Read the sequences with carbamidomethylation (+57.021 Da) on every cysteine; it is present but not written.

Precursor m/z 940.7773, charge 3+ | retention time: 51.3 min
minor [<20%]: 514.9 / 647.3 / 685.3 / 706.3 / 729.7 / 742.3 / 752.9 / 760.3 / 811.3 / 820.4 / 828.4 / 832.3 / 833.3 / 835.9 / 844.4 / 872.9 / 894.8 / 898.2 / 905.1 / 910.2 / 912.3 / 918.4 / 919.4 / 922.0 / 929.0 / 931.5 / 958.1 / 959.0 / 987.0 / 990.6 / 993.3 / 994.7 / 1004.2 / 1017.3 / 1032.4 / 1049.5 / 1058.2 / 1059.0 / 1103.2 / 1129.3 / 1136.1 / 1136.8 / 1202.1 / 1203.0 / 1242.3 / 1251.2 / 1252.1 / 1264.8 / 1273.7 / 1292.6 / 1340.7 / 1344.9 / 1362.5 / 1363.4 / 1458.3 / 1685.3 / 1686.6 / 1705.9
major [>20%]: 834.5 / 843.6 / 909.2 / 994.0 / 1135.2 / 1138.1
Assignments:
685.3  y6
832.3  y7
833.3  y7 isotope
834.5  y23³⁺ or y16-H2O²⁺
843.6  y16²⁺
872.9  y24³⁺
905.1  b8
909.2  y17²⁺
919.4  y8
994.0  y19²⁺
1004.2  b9
1058.2  y20²⁺
1135.2  b10
1136.1  b10 isotope
1138.1  y21²⁺
1251.2  y23²⁺
1273.7  b23²⁺
1362.5  y13
1363.4  y13 isotope
Call: FGDPECQAVMPLLSGDLASFCLHGAK - almost certain, 99%
Mass error: +0.7 ppm; Intensity explained: 63%; Bond coverage: 13 of 25; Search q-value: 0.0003; Protein: Phosphoribosylamine--glycine ligase (purD, B2UN65); Position in protein: 285-310; Observed mass: 2819.310 Da; Order not fixed by the main ion series: F1-G2, P4-E5, P11-L13, S14-A18, C21-H23, G24-K26

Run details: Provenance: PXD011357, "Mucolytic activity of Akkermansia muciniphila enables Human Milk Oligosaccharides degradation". Organism of origin: Akkermansia muciniphila ATCC BAA-835. The sample: strain: Muc T (ATCC BAA-835); material: cells; genotype: wild type; medium: basal medium with 0.5% purified mucin; time: 15 h. The proteins were cleaved with trypsin. Tandem mass spectra were obtained on LTQ Orbitrap by means of CID fragmentation. Fragment tolerance: 0.5 m/z.